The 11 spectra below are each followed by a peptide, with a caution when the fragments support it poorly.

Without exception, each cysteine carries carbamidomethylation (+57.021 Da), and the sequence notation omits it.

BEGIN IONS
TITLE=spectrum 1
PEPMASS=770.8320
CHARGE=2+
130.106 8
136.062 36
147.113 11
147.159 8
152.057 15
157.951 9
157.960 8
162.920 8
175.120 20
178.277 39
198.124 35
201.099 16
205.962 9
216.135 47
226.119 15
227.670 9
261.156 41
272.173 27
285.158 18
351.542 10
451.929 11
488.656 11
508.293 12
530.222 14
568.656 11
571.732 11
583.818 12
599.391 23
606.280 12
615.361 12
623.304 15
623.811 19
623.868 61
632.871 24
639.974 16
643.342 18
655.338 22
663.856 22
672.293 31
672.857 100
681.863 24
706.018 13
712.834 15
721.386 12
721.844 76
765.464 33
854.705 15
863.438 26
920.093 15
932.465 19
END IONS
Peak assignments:
y1 147.11
b2-H3PO4 198.12
y2 261.16
b3-H3PO4 285.16
y5 599.39
precursor-H3PO4^2 721.84
y7-H3PO4 765.46
y7 863.44
y8-H3PO4 932.47
Putative IDs:
1) S(ph)KSKS(ph)PS(ph)PLKNK - 0.65
2) SKS(ph)KS(ph)PS(ph)PLKNK - 0.35
Too few site-determining ions to place the modification firmly.

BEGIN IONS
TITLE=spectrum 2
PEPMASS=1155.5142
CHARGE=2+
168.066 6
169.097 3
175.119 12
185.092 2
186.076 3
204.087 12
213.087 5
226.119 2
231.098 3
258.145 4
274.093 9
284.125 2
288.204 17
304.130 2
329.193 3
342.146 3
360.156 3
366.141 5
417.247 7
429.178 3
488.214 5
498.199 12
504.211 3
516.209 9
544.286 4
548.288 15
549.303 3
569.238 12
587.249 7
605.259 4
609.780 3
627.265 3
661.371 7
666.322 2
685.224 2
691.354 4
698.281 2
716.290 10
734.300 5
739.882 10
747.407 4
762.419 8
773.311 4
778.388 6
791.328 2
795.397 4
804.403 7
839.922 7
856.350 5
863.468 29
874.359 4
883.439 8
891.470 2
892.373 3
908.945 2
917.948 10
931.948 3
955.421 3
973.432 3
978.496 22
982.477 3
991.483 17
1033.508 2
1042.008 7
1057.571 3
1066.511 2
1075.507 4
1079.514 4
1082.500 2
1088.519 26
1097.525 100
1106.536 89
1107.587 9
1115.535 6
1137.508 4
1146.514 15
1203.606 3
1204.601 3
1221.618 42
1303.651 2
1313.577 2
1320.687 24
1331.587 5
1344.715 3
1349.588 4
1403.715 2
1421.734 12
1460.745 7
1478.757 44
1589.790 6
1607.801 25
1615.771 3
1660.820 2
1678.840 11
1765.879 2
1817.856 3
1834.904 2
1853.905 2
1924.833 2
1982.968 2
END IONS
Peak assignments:
y1 175.12
b2-H2O 213.09
b2 231.10
GTV internal 258.15
y2 288.20
b3-H2O 360.16
y3 417.25
y4 548.29
b6-H3PO4 605.26
y5 661.37
b6-H2O 685.22
b7-H3PO4 734.30
y13^2 739.88
y6 762.42
b8-H3PO4 791.33
y14-H2O^2 795.40
y14^2 804.40
y15^2 839.92
y7 863.47
y16^2 883.44
b9-H3PO4 892.37
y17-H3PO4^2 917.95
y8 978.50
y18-H3PO4^2 991.48
y19-H3PO4^2 1042.01
precursor-H3PO4^2 1106.54
precursor-H2O^2 1146.51
y10-H2O 1203.61
y10-NH3 1204.60
y10 1221.62
y11-NH3 1303.65
y11 1320.69
b13-H3PO4 1349.59
y12-H2O 1403.72
y12 1421.73
y13-H2O 1460.75
y13 1478.76
y14-H2O 1589.79
y14 1607.80
y15-H2O 1660.82
y15 1678.84
y16 1765.88
y17-H3PO4 1834.90
Putative IDs:
1) ETFS(ph)SAEGTVDKDTTIMELR - 0.95
Molecular formula: C93H153N24O40PS; Backbone bonds with an ion: 16 of 19; Order taken from the database: E1-T2, F3-S4, D11-K12

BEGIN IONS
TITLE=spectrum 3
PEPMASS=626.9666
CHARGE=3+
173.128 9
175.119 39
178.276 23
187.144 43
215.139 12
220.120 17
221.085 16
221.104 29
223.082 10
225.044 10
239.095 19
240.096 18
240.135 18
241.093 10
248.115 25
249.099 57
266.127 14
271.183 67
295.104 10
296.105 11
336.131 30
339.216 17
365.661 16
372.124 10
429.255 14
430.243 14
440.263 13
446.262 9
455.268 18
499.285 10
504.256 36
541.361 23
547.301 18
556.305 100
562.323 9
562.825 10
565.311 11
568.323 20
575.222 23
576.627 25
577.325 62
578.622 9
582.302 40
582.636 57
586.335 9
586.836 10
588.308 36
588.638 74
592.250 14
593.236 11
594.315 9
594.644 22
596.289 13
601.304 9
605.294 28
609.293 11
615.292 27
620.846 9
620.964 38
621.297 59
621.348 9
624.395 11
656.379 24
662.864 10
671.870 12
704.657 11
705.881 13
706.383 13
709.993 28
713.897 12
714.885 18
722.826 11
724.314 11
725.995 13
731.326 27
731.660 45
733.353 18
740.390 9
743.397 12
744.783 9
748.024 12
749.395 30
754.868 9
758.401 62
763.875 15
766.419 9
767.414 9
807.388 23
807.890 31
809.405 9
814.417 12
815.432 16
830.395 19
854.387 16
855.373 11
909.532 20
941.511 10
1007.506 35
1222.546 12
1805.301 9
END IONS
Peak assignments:
y1 175.12
b2-H2O 248.12
b2-NH3 249.10
b2 266.13
y4^2 271.18
b3-NH3 336.13
y8-H3PO4^2 455.27
y8^2 504.26
y4 541.36
y10-H3PO4^2 577.33
precursor-H3PO4^3 594.32
y11-H3PO4^2 620.85
precursor-H2O^3 620.96
precursor-NH3^3 621.30
y11-H3PO4^2+i 621.35
y5-H3PO4 624.40
y13-H3PO4^2 714.89
y13-H2O^2 754.87
y14-H3PO4^2 758.40
y13^2 763.88
y14^2 807.39
y14^2+i 807.89
y6 809.41
b8-H2O 854.39
b8-NH3 855.37
y8-H3PO4 909.53
y8 1007.51
Putative IDs:
1) QHSSTSPFPTST(ph)PLRR - 0.80
2) QHSSTSPFPTS(ph)TPLRR - 0.15
Too few site-determining ions to place the modification firmly.

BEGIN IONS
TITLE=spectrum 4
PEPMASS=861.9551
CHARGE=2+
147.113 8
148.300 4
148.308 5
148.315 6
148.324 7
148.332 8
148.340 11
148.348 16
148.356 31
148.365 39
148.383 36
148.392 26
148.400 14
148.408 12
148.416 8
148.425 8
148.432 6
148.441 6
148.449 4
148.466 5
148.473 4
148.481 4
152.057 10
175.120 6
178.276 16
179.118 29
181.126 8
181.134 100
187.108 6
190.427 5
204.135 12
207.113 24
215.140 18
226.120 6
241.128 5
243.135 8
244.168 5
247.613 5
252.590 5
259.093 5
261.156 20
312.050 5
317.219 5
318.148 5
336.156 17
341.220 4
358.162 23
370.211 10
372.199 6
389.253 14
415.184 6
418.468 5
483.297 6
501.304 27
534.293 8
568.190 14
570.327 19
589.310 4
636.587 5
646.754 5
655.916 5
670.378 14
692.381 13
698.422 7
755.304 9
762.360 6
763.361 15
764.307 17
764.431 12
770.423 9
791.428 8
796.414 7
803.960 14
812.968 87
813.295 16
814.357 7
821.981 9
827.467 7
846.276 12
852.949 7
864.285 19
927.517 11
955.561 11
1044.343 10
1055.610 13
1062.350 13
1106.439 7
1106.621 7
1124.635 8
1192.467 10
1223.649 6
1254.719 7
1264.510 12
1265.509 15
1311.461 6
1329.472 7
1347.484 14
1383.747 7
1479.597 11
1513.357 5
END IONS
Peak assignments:
y1 147.11
y2-NH3 187.11
y2 204.14
y3 317.22
y5-H2O 483.30
y5 501.30
y6-H3PO4 570.33
b6 670.38
y13-H3PO4^2 692.38
y7-H3PO4 698.42
precursor-H3PO4^2 812.97
y8-H3PO4 827.47
precursor-H2O^2 852.95
b8 927.52
y9-H3PO4 955.56
b9 1055.61
b10-H3PO4 1124.64
y11 1223.65
y12-H3PO4 1254.72
y13-H3PO4 1383.75
Putative IDs:
1) IKEEAVKEKS(ph)PSLGK - 0.98
Molecular formula: C72H128N19O27P; Backbone bonds with an ion: 8 of 14; Order taken from the database: I1-E4, A5-V6, K7-E8, P11-S12

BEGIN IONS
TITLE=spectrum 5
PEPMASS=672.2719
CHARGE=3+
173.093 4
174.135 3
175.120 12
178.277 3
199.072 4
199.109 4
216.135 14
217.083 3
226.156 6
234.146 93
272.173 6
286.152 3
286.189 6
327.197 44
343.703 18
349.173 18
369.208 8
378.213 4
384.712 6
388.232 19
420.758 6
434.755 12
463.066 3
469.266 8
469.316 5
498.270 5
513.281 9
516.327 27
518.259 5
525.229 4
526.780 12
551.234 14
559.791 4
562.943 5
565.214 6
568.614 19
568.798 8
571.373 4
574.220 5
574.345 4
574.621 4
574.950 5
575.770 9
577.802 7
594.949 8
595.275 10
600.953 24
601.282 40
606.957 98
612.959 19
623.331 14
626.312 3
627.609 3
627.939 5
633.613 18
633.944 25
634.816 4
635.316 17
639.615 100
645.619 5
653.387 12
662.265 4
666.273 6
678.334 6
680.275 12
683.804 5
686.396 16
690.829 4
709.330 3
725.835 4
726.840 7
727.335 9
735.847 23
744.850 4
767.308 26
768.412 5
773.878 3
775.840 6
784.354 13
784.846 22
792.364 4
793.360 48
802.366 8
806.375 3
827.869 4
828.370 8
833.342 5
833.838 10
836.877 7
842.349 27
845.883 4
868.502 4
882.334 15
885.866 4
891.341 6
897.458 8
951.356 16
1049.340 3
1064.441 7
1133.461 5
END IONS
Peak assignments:
y2-H2O 216.14
y2 234.15
b6^2 343.70
y3 349.17
b7-H3PO4^2 378.21
b8-H3PO4^2 434.76
b9-H3PO4^2 518.26
y5 551.23
b10-H3PO4^2 575.77
precursor-H3PO4^3 639.62
y6-H2O 662.27
precursor-H2O^3 666.27
y6 680.28
b12-H3PO4^2 683.80
b6 686.40
y7 767.31
b14-H3PO4^2 784.85
b15-H3PO4^2 842.35
b8-H3PO4 868.50
y8 882.33
b16-H3PO4^2 885.87
b15^2 891.34
y9-H3PO4 951.36
y9 1049.34
y10-H3PO4 1064.44
Putative IDs:
1) DGTKRKS(ph)LS(ph)DSESDDSK - 0.95
Molecular formula: C72H125N23O40P2; Backbone bonds with an ion: 8 of 16; Order taken from the database: D1-K6, S7-L8, S13-D14, S16-K17

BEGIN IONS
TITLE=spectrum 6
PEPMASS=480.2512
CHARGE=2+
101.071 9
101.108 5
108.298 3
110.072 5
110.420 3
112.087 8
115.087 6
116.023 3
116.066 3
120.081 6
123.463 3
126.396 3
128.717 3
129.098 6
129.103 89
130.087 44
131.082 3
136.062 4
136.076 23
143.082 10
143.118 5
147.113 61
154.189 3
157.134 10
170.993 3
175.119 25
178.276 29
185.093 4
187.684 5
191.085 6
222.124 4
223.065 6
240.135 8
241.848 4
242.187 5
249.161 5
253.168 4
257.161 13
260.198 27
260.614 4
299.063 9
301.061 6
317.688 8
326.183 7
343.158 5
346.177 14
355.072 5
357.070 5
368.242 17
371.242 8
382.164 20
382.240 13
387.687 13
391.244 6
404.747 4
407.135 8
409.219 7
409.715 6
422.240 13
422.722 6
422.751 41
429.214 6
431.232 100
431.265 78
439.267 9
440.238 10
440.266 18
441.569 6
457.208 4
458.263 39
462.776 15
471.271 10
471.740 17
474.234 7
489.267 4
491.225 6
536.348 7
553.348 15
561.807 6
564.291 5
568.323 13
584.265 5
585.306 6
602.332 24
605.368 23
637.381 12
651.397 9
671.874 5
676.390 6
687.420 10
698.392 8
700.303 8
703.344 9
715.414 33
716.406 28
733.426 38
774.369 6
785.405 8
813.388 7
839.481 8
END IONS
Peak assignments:
a1 101.11
immonium F 120.08
y1-H2O 129.10
y1-NH3 130.09
y1 147.11
y2-H2O 242.19
y2 260.20
b4-H3PO4 368.24
y6^2 387.69
precursor-H3PO4^2 431.27
precursor-NH3^2 471.74
b6-H3PO4 602.33
y6-H3PO4 676.39
b6 700.30
b7-H3PO4 715.41
b7-H3PO4+i 716.41
y7-H3PO4 733.43
y6 774.37
b7 813.39
Putative IDs:
1) KGLS(ph)SFLK - 0.75
2) KGLSS(ph)FLK - 0.20
Too few site-determining ions to place the modification firmly.

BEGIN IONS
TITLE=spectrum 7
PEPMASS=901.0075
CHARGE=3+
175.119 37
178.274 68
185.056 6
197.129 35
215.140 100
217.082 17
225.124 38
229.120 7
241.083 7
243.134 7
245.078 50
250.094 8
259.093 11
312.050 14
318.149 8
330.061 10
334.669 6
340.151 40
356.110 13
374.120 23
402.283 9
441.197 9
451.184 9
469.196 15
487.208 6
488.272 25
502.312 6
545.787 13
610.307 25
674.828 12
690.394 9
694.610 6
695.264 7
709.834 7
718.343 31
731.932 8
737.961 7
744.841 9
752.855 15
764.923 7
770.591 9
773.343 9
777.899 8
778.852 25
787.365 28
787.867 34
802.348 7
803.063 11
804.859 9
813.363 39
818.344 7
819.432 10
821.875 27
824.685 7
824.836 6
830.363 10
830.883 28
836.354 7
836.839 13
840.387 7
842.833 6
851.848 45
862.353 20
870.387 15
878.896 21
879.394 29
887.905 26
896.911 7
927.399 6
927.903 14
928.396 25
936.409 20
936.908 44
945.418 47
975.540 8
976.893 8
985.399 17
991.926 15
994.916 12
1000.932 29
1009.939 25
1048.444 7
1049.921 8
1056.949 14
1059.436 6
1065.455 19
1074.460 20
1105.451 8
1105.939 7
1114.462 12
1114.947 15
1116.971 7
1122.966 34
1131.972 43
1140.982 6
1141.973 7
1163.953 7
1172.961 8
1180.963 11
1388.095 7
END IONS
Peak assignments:
y1 175.12
a2 215.14
b2-H2O 225.12
b2 243.13
b3-H2O 340.15
DEE-H2O internal 356.11
DEE internal 374.12
b4-H2O 469.20
b4 487.21
y8^2 488.27
y4 502.31
y9^2 545.79
y10^2 610.31
y11^2 674.83
y6 690.39
y12-NH3^2 709.83
y12^2 718.34
y13-H3PO4^2 752.86
y7 819.43
y14-H3PO4^2 836.35
y8 975.54
y20-H3PO4^2 1180.96
Putative IDs:
1) ELDEEDNSS(ph)S(ph)SEEDRESTAQKR - 0.80
2) ELDEEDNS(ph)SS(ph)SEEDRESTAQKR - 0.10
3) ELDEEDNSS(ph)SS(ph)EEDRESTAQKR - 0.05
Too few site-determining ions to place the modification firmly.

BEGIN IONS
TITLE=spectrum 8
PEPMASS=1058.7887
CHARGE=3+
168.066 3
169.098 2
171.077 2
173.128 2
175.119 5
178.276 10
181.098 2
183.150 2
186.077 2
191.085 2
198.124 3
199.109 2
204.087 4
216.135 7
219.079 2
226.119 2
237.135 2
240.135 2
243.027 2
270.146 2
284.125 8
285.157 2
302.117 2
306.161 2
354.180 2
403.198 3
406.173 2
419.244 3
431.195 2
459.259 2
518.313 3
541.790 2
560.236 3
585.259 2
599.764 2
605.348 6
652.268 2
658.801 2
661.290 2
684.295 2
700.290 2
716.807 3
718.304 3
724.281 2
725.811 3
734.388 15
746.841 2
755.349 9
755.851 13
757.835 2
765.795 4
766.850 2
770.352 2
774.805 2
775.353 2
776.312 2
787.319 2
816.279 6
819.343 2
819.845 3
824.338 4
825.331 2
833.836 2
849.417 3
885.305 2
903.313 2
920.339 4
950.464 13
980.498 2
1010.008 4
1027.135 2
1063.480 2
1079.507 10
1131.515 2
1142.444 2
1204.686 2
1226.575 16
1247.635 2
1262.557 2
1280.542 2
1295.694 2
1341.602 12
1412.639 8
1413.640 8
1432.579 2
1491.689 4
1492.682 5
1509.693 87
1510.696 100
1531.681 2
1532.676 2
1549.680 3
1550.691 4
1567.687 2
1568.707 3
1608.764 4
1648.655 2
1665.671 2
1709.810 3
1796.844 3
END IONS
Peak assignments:
PA internal 169.10
y1 175.12
SM-CO internal 191.09
b2-H2O 198.12
b2-NH3 199.11
b2 216.14
SM internal 219.08
PAD internal 284.13
b3-H3PO4 285.16
y2 306.16
y3 419.24
PADF internal 431.20
y4 518.31
PADFE internal 560.24
y5 605.35
PADFET internal 661.29
b14-H3PO4^2 684.30
b8-H3PO4 718.30
b14-H2O^2 724.28
y6 734.39
y13-NH3^2 746.84
y13^2 755.35
y13^2+i 755.85
b15-H2O^2 774.81
b8 816.28
b16-H2O^2 824.34
y7 849.42
b9-H2O 885.31
b9 903.31
y8 950.46
y19-H2O^2 1063.48
y9 1079.51
b11-H2O 1142.44
y10 1226.58
b13-H3PO4 1280.54
y11 1341.60
y12 1412.64
y12+i 1413.64
y13-H2O 1491.69
y13-H2O+i 1492.68
y13 1509.69
y13+i 1510.70
b16-H3PO4 1567.69
b16-H3PO4+i 1568.71
y14 1608.76
b16-NH3 1648.66
b16 1665.67
y15 1709.81
y16 1796.84
Putative IDs:
1) KSS(ph)SGSSDSKESMSTVPADFETDESVLMR - 0.30
2) KSSS(ph)GSSDSKESMSTVPADFETDESVLMR - 0.25
3) KSSSGS(ph)SDSKESMSTVPADFETDESVLMR - 0.25
4) KSSSGSS(ph)DSKESMSTVPADFETDESVLMR - 0.15
Too few site-determining ions to place the modification firmly.

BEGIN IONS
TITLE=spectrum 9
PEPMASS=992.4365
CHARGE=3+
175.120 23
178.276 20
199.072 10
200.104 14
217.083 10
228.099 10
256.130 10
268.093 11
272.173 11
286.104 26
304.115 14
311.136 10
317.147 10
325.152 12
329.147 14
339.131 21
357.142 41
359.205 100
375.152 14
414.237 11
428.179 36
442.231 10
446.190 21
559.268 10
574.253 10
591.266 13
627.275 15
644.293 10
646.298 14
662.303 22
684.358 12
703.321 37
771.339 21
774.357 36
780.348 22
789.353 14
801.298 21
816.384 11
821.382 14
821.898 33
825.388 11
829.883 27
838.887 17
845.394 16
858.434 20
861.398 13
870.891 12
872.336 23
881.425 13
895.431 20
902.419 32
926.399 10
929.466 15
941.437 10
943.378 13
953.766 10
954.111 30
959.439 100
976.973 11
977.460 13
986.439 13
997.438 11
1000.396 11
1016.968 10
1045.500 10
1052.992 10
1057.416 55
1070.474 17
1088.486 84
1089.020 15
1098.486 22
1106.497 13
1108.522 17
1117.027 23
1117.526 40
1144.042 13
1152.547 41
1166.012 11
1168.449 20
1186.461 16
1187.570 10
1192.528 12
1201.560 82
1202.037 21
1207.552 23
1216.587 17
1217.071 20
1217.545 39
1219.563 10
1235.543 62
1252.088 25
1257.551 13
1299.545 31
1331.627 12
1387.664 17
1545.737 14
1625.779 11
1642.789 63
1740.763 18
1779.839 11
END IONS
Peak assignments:
y1 175.12
b2-H2O 199.07
AQ internal 200.10
b2 217.08
PGT internal 256.13
b3-H2O 286.10
b3 304.12
SSAA internal 317.15
b4-H2O 357.14
y3 359.21
b4 375.15
b5-H2O 428.18
PGTSV internal 442.23
b5 446.19
y5-H3PO4 559.27
b6 574.25
b7-H2O 627.28
y6-H3PO4 646.30
y7-H3PO4 703.32
y8-H3PO4 774.36
b17-H2O^2 780.35
y7 801.30
y18-H3PO4^2 821.90
b18-H2O^2 829.88
b18^2 838.89
y9-H3PO4 845.39
y18^2 870.89
y8 872.34
b19^2 895.43
y10-H3PO4 902.42
b10 926.40
y9 943.38
y11-H3PO4 959.44
precursor-H2O^3 986.44
b11 997.44
y10 1000.40
b22^2 1016.97
y11 1057.42
y12-H3PO4 1088.49
b12 1098.49
y24-H3PO4^2 1117.03
y24-H3PO4^2+i 1117.53
y25-H3PO4^2 1152.55
y24^2 1166.01
y12-H2O 1168.45
y12 1186.46
y25-H2O^2 1192.53
a13 1207.55
b13-H2O 1217.55
b13 1235.54
y27-H3PO4^2 1252.09
y13 1299.55
y15-H3PO4 1387.66
y17-H3PO4 1545.74
y18-H3PO4 1642.79
y18 1740.76
y19-H3PO4 1779.84
Putative IDs:
1) ESSAAQAGSHATHPGTSVLEGGAAGSMS(ph)PSR - 0.95
Molecular formula: C116H188N39O49PS; Backbone bonds with an ion: 19 of 30; Order taken from the database: E1-S2, G8-H10, P14-V18, G25-S28, P29-S30

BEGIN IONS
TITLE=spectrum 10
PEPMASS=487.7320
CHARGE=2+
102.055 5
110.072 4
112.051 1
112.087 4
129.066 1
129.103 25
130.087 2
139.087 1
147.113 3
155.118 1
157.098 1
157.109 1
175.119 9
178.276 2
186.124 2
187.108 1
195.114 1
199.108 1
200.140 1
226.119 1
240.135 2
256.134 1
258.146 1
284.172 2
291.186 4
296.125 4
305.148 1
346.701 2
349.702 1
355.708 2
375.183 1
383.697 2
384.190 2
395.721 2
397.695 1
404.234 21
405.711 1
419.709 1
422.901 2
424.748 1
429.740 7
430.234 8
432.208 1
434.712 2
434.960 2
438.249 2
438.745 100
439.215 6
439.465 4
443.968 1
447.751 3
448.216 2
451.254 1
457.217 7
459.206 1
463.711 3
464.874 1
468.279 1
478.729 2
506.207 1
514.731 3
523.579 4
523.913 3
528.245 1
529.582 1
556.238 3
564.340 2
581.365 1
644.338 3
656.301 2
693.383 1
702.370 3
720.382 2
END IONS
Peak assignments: nothing assigned
Putative IDs: no confident match

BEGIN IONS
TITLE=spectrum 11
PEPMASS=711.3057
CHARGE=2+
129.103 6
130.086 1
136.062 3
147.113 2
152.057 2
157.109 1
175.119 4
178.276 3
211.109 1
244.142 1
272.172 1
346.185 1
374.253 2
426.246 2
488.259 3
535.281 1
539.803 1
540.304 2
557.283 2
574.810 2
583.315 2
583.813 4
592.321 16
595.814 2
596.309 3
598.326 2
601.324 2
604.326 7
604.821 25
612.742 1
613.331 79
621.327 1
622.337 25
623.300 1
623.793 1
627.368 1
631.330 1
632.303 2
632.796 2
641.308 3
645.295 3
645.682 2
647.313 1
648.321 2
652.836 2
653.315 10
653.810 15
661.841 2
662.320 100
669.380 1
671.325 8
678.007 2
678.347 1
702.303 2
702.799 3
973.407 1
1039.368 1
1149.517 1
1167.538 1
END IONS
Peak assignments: nothing assigned
Putative IDs: no confident match

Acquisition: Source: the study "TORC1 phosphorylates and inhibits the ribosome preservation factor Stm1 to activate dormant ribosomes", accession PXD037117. Organisms in this study: Saccharomyces cerevisiae and Homo sapiens. Measured on Orbitrap Fusion Lumos.